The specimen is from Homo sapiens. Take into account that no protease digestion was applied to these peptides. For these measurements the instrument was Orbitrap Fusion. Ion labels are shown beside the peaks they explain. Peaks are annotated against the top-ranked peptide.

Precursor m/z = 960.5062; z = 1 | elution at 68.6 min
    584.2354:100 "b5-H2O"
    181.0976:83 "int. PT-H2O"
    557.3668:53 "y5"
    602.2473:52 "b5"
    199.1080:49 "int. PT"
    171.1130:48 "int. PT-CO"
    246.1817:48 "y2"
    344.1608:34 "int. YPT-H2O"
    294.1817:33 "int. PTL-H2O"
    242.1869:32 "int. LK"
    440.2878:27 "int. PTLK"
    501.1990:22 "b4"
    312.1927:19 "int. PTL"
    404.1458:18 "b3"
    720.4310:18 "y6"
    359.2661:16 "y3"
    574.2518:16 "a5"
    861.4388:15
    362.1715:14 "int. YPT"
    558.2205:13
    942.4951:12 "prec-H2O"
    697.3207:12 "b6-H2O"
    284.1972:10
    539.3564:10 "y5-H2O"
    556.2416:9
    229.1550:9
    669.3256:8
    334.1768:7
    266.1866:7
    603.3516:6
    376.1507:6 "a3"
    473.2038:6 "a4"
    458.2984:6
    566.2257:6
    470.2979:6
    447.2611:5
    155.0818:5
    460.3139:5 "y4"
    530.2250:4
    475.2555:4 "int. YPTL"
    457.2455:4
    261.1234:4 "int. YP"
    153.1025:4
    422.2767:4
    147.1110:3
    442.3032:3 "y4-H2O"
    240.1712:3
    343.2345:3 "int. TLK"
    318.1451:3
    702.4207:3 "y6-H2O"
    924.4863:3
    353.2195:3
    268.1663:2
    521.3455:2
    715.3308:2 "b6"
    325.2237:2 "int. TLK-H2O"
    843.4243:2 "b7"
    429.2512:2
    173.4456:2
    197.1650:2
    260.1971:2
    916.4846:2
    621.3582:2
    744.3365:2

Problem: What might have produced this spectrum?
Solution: [-17.0265]-QEYPTLKV
How sure: confident, 99%
Could also be: none close